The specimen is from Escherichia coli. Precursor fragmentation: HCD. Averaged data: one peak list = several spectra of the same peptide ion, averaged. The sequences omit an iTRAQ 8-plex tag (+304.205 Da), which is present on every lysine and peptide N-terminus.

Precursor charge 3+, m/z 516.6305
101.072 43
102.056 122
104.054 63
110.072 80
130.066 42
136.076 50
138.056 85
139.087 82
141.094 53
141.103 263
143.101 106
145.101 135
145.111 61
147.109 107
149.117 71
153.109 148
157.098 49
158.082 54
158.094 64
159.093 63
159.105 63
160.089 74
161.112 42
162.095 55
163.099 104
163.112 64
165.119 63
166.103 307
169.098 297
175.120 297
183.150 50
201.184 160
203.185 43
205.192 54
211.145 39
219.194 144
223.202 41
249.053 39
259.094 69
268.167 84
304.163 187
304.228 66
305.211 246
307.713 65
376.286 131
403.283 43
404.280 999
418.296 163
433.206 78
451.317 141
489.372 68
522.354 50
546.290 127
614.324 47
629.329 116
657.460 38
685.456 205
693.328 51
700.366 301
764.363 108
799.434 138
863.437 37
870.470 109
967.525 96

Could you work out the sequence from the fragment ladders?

The neutral mass is 1546.870 Da for the 3+ precursor at m/z 516.6305.

y series, C-terminal end first, starting from the mass of water plus a proton (19.018):
y1 175.120: +156.102 = R
y2 304.163: +129.043 = E
y3 433.206: +129.043 = E
y4 546.290: +113.084 = L/I
y5 693.328: +147.038 = M(+15.99)
y6 764.363: +71.035 = A
y7 863.437: +99.074 = V
Remaining mass between the last y ion and MH+: 684.44 = an unassigned stretch

b ladder (N-terminus first), start = proton (1.007):
b1 404.280: +403.273 = V with the terminal +304.21
b? 685.456: +281.176 = an unassigned stretch

So far the sequence reads V{281.176}VAM(ox)LEER, with masses in place of the unread parts. Read L as L or I.

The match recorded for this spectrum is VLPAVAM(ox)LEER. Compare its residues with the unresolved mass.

LPA weighs 281.174, for the gap of 281.176.
Peptide mass: 1546.870 Da (calculated).

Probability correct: 99%
Peak identities:
102.056 → immonium E
104.054 → immonium M
158.094 → y1-NH3+
175.120 → y1+
268.167 → int PAV
304.163 → y2+
305.211 → tag ion
376.286 → a1+
404.280 → b1+
433.206 → y3+
489.372 → a2+
546.290 → y4+
629.329 → y5-CH4SO+
657.460 → a4+
685.456 → b4+
693.328 → y5+
700.366 → y6-CH4SO+
764.363 → y6+
799.434 → y7-CH4SO+
863.437 → y7+
870.470 → y8-CH4SO+
967.525 → y9-CH4SO+